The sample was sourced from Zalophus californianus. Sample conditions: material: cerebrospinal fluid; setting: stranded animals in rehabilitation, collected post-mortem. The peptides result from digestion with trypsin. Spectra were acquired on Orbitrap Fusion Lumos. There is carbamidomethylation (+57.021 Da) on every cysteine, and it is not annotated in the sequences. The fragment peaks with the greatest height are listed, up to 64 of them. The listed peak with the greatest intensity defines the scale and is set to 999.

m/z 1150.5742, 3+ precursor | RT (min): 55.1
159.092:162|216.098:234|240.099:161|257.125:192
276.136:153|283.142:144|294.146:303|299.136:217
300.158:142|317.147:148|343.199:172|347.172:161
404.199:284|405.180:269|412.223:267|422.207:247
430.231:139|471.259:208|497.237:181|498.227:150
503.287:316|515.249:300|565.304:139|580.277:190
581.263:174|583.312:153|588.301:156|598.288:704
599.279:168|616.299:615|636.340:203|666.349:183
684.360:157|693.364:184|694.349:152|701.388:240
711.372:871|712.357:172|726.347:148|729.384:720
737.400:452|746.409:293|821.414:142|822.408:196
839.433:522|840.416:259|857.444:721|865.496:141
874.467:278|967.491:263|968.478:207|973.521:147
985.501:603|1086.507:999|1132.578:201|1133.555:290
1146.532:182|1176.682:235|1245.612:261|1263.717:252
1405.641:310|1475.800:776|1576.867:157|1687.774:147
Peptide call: AFQFVETHGEVCPANWTPDSPTIKPHPTASK
Chance of being right: 90%
Runners-up: n/a
Modified residues: only the fixed ones | Elemental formula: C155H229N41O47S | Theoretical neutral mass: 3448.6510 Da | Precursor error: +14.4 ppm | Source protein: Thioredoxin-dependent peroxide reductase, mitochondrial (PRDX3, A0A6J2DF45) | Location: 224-254 | Neutral mass: 3448.701 Da | Order not fixed by the main ion series: A1-Q3, F4-E10, P13-N15, W16-T17, P18-D19, P21-I23, P25-H26, P27-K31
Labelled peaks: 503.287 (y5); 737.400 (y7); 865.496 (y8); 1176.682 (y11); 1263.717 (y12); 1475.800 (y14); 347.172 (b3); 1146.532 (b10); 1245.612 (b11); 1405.641 (b12); 1687.774 (b15); 283.142 (int(PAN)); 498.227 (int(PDSPT)); 159.092 (Imm-W)